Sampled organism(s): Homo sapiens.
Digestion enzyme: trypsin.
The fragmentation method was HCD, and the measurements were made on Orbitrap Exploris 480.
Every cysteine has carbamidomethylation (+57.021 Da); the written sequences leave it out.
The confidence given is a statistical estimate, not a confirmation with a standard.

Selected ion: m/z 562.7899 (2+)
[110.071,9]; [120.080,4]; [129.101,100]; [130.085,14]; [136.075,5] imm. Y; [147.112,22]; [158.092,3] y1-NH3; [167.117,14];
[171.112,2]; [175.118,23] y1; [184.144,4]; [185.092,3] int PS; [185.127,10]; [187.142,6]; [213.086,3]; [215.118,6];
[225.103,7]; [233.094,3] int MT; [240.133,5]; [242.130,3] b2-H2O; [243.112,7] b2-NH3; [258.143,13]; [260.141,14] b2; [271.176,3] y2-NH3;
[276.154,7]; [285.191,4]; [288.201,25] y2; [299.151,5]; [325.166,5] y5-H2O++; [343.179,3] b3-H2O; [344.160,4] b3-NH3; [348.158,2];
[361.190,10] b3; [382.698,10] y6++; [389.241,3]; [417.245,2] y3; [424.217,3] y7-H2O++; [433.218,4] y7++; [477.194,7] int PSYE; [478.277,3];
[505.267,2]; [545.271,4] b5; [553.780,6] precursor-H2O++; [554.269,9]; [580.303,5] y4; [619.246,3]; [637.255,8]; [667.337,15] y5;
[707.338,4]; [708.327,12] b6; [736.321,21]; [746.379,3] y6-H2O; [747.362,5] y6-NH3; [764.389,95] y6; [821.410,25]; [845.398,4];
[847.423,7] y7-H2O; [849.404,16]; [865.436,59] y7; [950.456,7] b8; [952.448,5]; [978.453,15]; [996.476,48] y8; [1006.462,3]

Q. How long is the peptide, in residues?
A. 9 residues.

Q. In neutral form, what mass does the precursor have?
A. First m/z − 1.00728, then × 2: 1123.565 Da.

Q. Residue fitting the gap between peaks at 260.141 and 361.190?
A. Gap 101.049: threonine (T), residue mass 101.048.

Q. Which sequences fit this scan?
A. KMTPSYEIR
ID confidence: very high

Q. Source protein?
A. ATP-dependent RNA helicase A (DHX9, Q08211), residues 16 to 24.